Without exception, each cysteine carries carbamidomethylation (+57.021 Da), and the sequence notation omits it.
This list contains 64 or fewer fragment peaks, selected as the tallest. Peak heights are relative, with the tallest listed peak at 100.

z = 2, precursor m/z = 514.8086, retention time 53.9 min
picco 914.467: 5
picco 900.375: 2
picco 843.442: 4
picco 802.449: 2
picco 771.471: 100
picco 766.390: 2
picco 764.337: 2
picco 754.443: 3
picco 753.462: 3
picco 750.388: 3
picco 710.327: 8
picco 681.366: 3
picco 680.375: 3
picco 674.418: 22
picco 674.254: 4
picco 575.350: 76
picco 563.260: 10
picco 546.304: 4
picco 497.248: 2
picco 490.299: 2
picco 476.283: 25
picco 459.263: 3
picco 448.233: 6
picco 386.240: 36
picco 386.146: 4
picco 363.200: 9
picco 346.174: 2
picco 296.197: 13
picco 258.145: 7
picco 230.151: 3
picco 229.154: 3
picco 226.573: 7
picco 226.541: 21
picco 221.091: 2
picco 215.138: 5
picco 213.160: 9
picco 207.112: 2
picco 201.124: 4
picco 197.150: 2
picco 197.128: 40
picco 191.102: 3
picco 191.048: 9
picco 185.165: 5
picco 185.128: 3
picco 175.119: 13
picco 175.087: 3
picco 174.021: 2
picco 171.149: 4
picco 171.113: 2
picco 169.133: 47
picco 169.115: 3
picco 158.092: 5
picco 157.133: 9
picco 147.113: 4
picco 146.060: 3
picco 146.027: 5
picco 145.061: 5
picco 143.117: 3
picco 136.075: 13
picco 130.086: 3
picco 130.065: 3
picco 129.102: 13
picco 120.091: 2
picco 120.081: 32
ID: SGIPVVITSR
Estimated confidence: confident
Competing matches: n/a
Mods: none
Molecular formula: C45H81N13O14
Precursor mass error: +0.1 ppm
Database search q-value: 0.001
Species: Fervidobacterium changbaicum
Peak labels:
* 771.471 = y7
* 575.350 = y5
* 169.133 = int(PV-CO)
* 197.128 = int(PV)
* 386.240 = y7²⁺
* 476.283 = y4
* 674.418 = y6
* 296.197 = int(PVV)
* 175.119 = y1
* 363.200 = y3
* 213.160 = int(VI)
* 258.145 = b3
* 185.165 = int(VI-CO)
* 215.138 = int(IT)
* 145.061 = b2
* 158.092 = y1-NH3
* 753.462 = y7-H2O
* 230.151 = a3
* 143.117 = int(GI-CO)
* 754.443 = y7-NH3
* 346.174 = y3-NH3
* 171.113 = int(GI)

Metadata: The sample was obtained from Fervidobacterium changbaicum. Conditions of this sample: strain: CBS-1; genome: CP026721. The proteins had been digested by trypsin. Instrument: Orbitrap Exploris 480.